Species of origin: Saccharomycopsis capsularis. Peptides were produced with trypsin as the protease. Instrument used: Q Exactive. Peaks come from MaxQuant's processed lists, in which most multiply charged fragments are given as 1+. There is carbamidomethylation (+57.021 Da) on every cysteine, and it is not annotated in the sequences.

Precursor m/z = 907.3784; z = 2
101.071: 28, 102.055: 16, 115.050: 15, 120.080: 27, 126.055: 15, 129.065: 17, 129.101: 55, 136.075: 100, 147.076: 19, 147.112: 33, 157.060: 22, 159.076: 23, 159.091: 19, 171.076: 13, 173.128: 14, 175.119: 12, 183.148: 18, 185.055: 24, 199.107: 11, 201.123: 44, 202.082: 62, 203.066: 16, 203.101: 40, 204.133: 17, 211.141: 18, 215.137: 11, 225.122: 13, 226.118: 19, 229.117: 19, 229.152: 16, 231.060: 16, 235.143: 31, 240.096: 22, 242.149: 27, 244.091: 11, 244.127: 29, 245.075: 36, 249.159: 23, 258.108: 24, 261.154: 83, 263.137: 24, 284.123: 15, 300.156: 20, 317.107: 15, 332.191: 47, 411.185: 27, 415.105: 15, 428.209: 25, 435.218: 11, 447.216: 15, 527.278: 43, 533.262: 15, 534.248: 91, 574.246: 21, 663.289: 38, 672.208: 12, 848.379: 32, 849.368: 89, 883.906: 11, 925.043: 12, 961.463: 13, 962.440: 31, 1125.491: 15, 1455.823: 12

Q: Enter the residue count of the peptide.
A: The peptide is 16 residues long.

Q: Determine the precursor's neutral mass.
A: 1812.742 Da, where the mass equals 2 times (m/z − 1.00728).

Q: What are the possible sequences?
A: SNDDEQYIWESN(deam)AGGK (confidence 99%)

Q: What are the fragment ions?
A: 147.112 -> y1+ | 204.133 -> y2+ | 261.154 -> y3+ | 332.191 -> y4+ | 447.216 -> y5+ | 534.248 -> y6+ | 663.289 -> y7+ | 849.368 -> y8+ | 202.082 -> b2+ | 317.107 -> b3+ | 129.101 -> y1-H2O+ | 244.127 -> y3-NH3+ | 185.055 -> b2-NH3+ | 415.105 -> b4-NH3+ | 672.208 -> b6-NH3+ | 115.050 -> int. GG | 129.065 -> int. AG | 203.066 -> int. SN(deam) | 231.060 -> int. DD | 240.096 -> int. EQ-H2O | 244.091 -> int. N(deam)AG | 245.075 -> int. DE | 258.108 -> int. EQ | 101.071 -> imm. Q | 102.055 -> imm. E | 136.075 -> imm. Y | 159.091 -> imm. W

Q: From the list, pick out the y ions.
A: y1, y2, y3, y4, y5, y6, y7 and y8.

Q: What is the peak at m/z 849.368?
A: m/z 849.368 is due to y8+, that is, the last 8 residues (WESNAGGK), charge 1+.

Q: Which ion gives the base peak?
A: The signal at m/z 136.075 corresponds to imm. Y, namely the immonium ion of tyrosine.